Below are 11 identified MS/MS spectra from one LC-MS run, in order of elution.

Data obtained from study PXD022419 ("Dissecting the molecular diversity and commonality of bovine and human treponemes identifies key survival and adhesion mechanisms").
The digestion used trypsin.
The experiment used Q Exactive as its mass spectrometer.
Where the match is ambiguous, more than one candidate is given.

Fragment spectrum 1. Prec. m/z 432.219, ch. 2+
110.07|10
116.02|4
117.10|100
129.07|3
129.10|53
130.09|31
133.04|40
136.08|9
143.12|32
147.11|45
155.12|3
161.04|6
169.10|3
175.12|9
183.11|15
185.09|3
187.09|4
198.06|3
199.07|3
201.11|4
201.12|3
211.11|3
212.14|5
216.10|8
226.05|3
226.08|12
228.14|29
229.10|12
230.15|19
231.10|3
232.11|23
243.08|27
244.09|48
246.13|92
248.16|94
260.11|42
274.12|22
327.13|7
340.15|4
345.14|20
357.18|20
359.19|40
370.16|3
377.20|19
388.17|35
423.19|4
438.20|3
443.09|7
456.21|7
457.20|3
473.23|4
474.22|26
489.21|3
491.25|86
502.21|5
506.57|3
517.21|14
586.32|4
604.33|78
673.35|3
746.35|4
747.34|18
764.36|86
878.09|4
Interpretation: VC(cam)INETK, very high
Calculated monoisotopic mass: 862.4219 Da; Cleavages seen: 6 of 6; Source protein: Electron transport complex, RnfABCDGE type, G subunit (rnfG, A0A0B7GRV7); Position in protein: 283-289
Fragment matches: 147.11 [y1] | 248.16 [y2] | 377.20 [y3] | 491.25 [y4] | 246.13 [y4^2] | 604.33 [y5] | 764.36 [y6] | 260.11 [b2] | 129.10 [y1-18] | 130.09 [y1-17] | 230.15 [y2-18] | 359.19 [y3-18] | 473.23 [y4-18] | 474.22 [y4-17] | 586.32 [y5-18] | 746.35 [y6-18] | 747.34 [y6-17] | 232.11 [a2] | 216.10 [internal NE-28] | 226.08 [internal NE-18] | 228.14 [internal IN] | 231.10 [internal ET] | 244.09 [internal NE] | 274.12 [internal C(cam)I] | 327.13 [internal NET-18] | 345.14 [internal NET] | 357.18 [internal INE] | 388.17 [internal C(cam)IN] | 517.21 [internal C(cam)INE] | 133.04 [imm C(cam)]

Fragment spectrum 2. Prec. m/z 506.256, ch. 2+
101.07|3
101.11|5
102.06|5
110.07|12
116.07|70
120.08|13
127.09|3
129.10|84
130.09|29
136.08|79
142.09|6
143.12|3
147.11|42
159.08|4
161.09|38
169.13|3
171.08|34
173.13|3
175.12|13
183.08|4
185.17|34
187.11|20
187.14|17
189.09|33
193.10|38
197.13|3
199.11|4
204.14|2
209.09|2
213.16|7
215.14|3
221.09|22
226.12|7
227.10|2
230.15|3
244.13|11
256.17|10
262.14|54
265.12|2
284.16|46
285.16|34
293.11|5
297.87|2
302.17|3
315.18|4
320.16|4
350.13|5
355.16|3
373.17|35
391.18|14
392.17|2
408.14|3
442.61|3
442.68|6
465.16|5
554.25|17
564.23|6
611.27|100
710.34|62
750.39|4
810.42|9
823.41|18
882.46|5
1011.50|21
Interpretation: STLVGYEDK, very high
Calculated monoisotopic mass: 1010.4920 Da; Cleavages seen: 7 of 8; Source protein: Peptidase S24 (FUT82_12545, A0AAE6IWX2); Position in protein: 34-42
Fragment matches: 147.11 [y1] | 262.14 [y2] | 391.18 [y3] | 554.25 [y4] | 611.27 [y5] | 710.34 [y6] | 823.41 [y7] | 189.09 [b2] | 302.17 [b3] | 129.10 [y1-18] | 130.09 [y1-17] | 244.13 [y2-18] | 373.17 [y3-18] | 171.08 [b2-18] | 284.16 [b3-18] | 161.09 [a2] | 1011.50 [parent] | 185.17 [internal LV-28] | 187.14 [internal TL-28] | 193.10 [internal GY-28] | 197.13 [internal TL-18] | 213.16 [internal LV] | 215.14 [internal TL] | 221.09 [internal GY] | 265.12 [internal YE-28] | 293.11 [internal YE] | 320.16 [internal VGY] | 350.13 [internal GYE] | 408.14 [internal YED] | 465.16 [internal GYED] | 101.11 [imm K] | 102.06 [imm E] | 136.08 [imm Y]

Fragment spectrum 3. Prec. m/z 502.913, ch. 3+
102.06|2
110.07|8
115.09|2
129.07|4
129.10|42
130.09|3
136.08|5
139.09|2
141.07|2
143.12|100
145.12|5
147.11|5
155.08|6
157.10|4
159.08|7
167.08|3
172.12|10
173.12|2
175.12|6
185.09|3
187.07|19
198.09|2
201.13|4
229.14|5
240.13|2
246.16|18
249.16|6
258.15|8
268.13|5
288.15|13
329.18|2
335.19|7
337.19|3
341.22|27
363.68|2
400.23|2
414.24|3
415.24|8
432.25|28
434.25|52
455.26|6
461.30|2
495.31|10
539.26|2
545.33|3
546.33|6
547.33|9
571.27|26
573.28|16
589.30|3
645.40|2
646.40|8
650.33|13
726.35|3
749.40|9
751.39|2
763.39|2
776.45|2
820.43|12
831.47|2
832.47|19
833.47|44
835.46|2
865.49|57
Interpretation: AGDDASGLAVSEKMR, high
Calculated monoisotopic mass: 1505.7144 Da; Cleavages seen: 6 of 14
Fragment matches: 175.12 [y1] | 434.25 [y3] | 650.33 [y5] | 749.40 [y6] | 820.43 [y7] | 129.07 [b2] | 102.06 [imm E]

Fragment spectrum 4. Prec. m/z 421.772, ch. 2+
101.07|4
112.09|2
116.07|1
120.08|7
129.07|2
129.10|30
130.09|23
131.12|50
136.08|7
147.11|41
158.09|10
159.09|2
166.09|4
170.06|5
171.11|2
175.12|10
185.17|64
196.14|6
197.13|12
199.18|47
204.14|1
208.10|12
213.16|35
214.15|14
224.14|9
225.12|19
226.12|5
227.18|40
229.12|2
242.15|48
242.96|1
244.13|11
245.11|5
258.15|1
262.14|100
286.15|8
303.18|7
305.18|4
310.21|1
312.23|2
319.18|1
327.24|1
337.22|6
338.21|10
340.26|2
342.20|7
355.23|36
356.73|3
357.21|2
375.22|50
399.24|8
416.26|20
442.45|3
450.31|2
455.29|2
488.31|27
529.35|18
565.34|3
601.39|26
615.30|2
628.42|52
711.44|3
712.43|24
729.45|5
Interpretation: IQLLIDK, very high
Calculated monoisotopic mass: 841.5273 Da; Cleavages seen: 6 of 6
Fragment matches: 147.11 [y1] | 262.14 [y2] | 375.22 [y3] | 488.31 [y4] | 601.39 [y5] | 729.45 [y6] | 242.15 [b2] | 355.23 [b3] | 129.10 [y1-18] | 130.09 [y1-17] | 244.13 [y2-18] | 245.11 [y2-17] | 357.21 [y3-18] | 711.44 [y6-18] | 712.43 [y6-17] | 224.14 [b2-18] | 225.12 [b2-17] | 337.22 [b3-18] | 338.21 [b3-17] | 450.31 [b4-18] | 214.15 [a2] | 199.18 [internal LL-28] | 227.18 [internal LL] | 229.12 [internal ID] | 340.26 [internal LLI] | 342.20 [internal LID] | 455.29 [internal LLID] | 101.07 [imm Q]
Further peaks fit a co-eluting peptide: VIVILGAR (2+), giving 175.12 [y1] | 213.16 [b2] | 303.18 [y3] | 312.23 [b3] | 416.26 [y4] | 529.35 [y5] | 628.42 [y6]

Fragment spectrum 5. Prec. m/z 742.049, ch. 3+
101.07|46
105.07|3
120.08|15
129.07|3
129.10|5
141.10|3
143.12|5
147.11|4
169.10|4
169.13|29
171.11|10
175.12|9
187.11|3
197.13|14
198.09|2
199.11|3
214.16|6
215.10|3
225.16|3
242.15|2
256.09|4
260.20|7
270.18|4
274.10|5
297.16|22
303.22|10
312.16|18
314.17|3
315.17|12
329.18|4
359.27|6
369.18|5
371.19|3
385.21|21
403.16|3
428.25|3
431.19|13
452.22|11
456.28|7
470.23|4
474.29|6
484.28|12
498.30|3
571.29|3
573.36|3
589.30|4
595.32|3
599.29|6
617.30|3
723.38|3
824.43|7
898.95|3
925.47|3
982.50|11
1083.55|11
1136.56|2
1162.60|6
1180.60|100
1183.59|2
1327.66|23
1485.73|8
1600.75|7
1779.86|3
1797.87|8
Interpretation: VSQLPVDGTFPTGTTQYEKR, very high
Calculated monoisotopic mass: 2223.1172 Da; Cleavages seen: 15 of 19
Fragment matches: 175.12 [y1] | 303.22 [y2] | 595.32 [y4] | 723.38 [y5] | 824.43 [y6] | 925.47 [y7] | 982.50 [y8] | 1083.55 [y9] | 1180.60 [y10] | 1327.66 [y11] | 1485.73 [y13] | 1600.75 [y14] | 898.95 [y16^2] | 187.11 [b2] | 315.17 [b3] | 428.25 [b4] | 1162.60 [y10-18] | 1779.86 [y16-17] | 169.10 [b2-18] | 297.16 [b3-18] | 169.13 [internal PV-28] | 171.11 [internal PT-28] | 197.13 [internal PV] | 199.11 [internal PT] | 214.16 [internal QL-28] | 215.10 [internal VD] | 242.15 [internal QL] | 256.09 [internal DGT-18] | 274.10 [internal DGT] | 312.16 [internal PVD] | 329.18 [internal SQL] | 369.18 [internal PVDG] | 470.23 [internal PVDGT] | 617.30 [internal PVDGTF] | 120.08 [imm F]

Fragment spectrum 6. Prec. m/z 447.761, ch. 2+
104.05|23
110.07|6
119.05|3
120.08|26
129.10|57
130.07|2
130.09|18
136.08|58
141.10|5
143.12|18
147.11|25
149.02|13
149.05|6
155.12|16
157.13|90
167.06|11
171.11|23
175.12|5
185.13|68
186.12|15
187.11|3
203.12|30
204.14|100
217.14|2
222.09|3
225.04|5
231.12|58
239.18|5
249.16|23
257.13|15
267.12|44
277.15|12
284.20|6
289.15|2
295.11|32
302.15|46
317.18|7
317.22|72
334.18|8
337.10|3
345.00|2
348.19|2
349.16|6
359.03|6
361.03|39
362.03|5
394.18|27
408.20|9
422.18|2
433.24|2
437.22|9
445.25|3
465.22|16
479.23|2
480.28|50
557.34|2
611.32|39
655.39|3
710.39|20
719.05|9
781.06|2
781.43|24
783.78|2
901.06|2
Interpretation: IAVMYLGK, very high
Calculated monoisotopic mass: 893.5045 Da; Cleavages seen: 7 of 7
Fragment matches: 147.11 [y1] | 204.14 [y2] | 317.22 [y3] | 480.28 [y4] | 611.32 [y5] | 710.39 [y6] | 781.43 [y7] | 185.13 [b2] | 284.20 [b3] | 129.10 [y1-18] | 130.09 [y1-17] | 186.12 [y2-18] | 187.11 [y2-17] | 157.13 [a2] | 143.12 [internal AV-28] | 171.11 [internal AV] | 203.12 [internal VM-28] | 231.12 [internal VM] | 249.16 [internal YL-28] | 267.12 [internal MY-28] | 277.15 [internal YL] | 295.11 [internal MY] | 302.15 [internal AVM] | 334.18 [internal YLG] | 394.18 [internal VMY] | 408.20 [internal MYL] | 465.22 [internal AVMY] | 104.05 [imm M] | 136.08 [imm Y]

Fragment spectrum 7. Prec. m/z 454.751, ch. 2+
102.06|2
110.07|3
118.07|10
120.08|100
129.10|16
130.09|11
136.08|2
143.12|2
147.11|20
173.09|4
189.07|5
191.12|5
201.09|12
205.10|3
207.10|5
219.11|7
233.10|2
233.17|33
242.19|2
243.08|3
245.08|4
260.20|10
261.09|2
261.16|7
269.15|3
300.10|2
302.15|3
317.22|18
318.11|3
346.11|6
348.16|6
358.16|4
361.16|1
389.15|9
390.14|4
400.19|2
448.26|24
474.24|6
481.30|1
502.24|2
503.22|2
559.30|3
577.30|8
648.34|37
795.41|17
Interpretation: LFAEMGLK, very high
Calculated monoisotopic mass: 907.4837 Da; Cleavages seen: 7 of 7; Source protein: 6-phospho-beta-glucosidase (bglA, A0A0B7GVP2); Position in protein: 72-79
Fragment matches: 147.11 [y1] | 260.20 [y2] | 317.22 [y3] | 448.26 [y4] | 577.30 [y5] | 648.34 [y6] | 795.41 [y7] | 261.16 [b2] | 129.10 [y1-18] | 130.09 [y1-17] | 242.19 [y2-18] | 559.30 [y5-18] | 233.17 [a2] | 173.09 [internal AE-28] | 189.07 [internal MG] | 191.12 [internal FA-28] | 201.09 [internal AE] | 219.11 [internal FA] | 233.10 [internal EM-28] | 243.08 [internal EM-18] | 261.09 [internal EM] | 300.10 [internal EMG-18] | 302.15 [internal MGL] | 318.11 [internal EMG] | 348.16 [internal FAE] | 389.15 [internal AEMG] | 102.06 [imm E] | 120.08 [imm F]

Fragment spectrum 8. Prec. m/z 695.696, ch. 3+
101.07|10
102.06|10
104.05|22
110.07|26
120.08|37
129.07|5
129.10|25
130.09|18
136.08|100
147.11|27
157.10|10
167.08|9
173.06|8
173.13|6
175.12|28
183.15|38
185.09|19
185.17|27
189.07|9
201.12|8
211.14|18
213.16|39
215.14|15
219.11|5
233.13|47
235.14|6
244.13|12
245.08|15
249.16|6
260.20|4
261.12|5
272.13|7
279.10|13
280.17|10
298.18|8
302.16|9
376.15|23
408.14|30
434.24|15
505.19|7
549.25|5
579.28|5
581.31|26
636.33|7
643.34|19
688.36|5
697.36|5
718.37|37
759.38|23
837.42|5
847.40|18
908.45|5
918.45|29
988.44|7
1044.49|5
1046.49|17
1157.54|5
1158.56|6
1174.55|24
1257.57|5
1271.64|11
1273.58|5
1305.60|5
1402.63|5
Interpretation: IVFLPIEDNNTAYEKYR, high
Calculated monoisotopic mass: 2084.0579 Da; Cleavages seen: 5 of 16
Fragment matches: 175.12 [y1] | 1158.56 [y9] | 1273.58 [y10] | 1402.63 [y11] | 213.16 [b2] | 185.17 [a2] | 102.06 [imm E] | 120.08 [imm F] | 136.08 [imm Y]
Further peaks fit a co-eluting peptide: IPYDEYMQQAEHFTASR (3+), giving 211.14 [b2] | 434.24 [y4] | 581.31 [y5] | 718.37 [y6] | 918.45 [y8] | 1305.60 [y11]

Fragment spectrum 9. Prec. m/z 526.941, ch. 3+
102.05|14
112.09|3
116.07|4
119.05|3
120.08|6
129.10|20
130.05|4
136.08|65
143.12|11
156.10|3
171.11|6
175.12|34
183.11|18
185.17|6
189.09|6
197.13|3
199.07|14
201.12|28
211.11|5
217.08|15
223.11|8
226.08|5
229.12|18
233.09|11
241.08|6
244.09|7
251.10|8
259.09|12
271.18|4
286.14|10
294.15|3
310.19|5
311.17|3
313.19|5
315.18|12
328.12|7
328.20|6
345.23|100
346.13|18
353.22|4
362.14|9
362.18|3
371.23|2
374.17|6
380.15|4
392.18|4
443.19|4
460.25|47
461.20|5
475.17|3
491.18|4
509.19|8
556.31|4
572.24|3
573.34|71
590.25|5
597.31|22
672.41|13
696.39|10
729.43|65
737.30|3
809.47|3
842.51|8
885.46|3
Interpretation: EVYSEEIGVLDGIR, very high
Calculated monoisotopic mass: 1577.7937 Da; Cleavages seen: 9 of 13
Fragment matches: 175.12 [y1] | 345.23 [y3] | 460.25 [y4] | 573.34 [y5] | 672.41 [y6] | 729.43 [y7] | 842.51 [y8] | 229.12 [b2] | 392.18 [b3] | 737.30 [b6] | 271.18 [y2-17] | 328.20 [y3-17] | 556.31 [y5-17] | 211.11 [b2-18] | 374.17 [b3-18] | 461.20 [b4-18] | 590.25 [b5-18] | 102.05 [a1] | 201.12 [a2] | 143.12 [internal IG-28] | 171.11 [internal IG] | 189.09 [internal SE-28] | 199.07 [internal SE-18] | 217.08 [internal SE] | 223.11 [internal YS-28] | 233.09 [internal YS-18] | 241.08 [internal EE-18] | 251.10 [internal YS] | 259.09 [internal EE] | 286.14 [internal LDG] | 328.12 [internal SEE-18] | 346.13 [internal SEE] | 362.14 [internal YSE-18] | 380.15 [internal YSE] | 509.19 [internal YSEE] | 112.09 [imm R-17] | 136.08 [imm Y]

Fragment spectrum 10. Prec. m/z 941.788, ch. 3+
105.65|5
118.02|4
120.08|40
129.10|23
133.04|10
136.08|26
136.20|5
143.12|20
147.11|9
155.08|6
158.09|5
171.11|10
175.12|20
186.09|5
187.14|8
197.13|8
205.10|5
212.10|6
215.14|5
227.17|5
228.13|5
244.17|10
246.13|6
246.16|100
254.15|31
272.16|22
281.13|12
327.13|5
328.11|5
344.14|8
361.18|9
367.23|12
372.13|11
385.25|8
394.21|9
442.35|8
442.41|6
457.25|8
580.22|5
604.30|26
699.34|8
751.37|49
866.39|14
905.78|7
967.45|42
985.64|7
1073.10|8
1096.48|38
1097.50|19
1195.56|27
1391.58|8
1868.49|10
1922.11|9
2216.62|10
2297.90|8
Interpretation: GITILEDTSVDPGGC(cam)IVETDFGSVDAR, high
Calculated monoisotopic mass: 2822.3280 Da; Cleavages seen: 10 of 26; Source protein: Flagellar assembly protein FliH (fliH, A0A0B7GVY6); Position in protein: 254-280
Fragment matches: 175.12 [y1] | 246.16 [y2] | 361.18 [y3] | 604.30 [y6] | 751.37 [y7] | 967.45 [y9] | 1195.56 [y11] | 171.11 [b2] | 272.16 [b3] | 385.25 [b4] | 158.09 [y1-17] | 254.15 [b3-18] | 367.23 [b4-18] | 143.12 [a2] | 244.17 [a3] | 155.08 [internal PG] | 187.14 [internal IT-28] | 197.13 [internal IT-18] | 205.10 [internal FG] | 212.10 [internal PGG] | 215.14 [internal IT] | 227.17 [internal IL] | 327.13 [internal DPGG] | 372.13 [internal PGGC(cam)] | 120.08 [imm F] | 133.04 [imm C(cam)]

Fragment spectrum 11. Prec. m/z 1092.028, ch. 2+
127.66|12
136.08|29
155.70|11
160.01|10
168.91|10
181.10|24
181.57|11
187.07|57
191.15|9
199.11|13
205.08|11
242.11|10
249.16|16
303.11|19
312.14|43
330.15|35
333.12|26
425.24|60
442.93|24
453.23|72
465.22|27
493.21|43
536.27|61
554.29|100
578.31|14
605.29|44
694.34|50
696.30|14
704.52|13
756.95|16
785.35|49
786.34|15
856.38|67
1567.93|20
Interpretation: (pyro)-QDLITC(cam)AAVYAALPTMYIEG, high
Calculated monoisotopic mass: 2182.0326 Da; Cleavages seen: 5 of 19; Source protein: Putative peptidase (ygeY, A0A0B7GUD4); Position in protein: 421-440
Fragment matches: 205.08 [y2] | 453.23 [b4] | 554.29 [b5] | 785.35 [b7] | 856.38 [b8] | 187.07 [y2-18] | 536.27 [b5-18] | 696.30 [b6-18] | 425.24 [a4] | 181.10 [internal PT-18] | 199.11 [internal PT] | 303.11 [internal C(cam)AA] | 312.14 [internal PTM-18] | 330.15 [internal PTM] | 333.12 [internal TC(cam)A] | 493.21 [internal PTMY] | 136.08 [imm Y]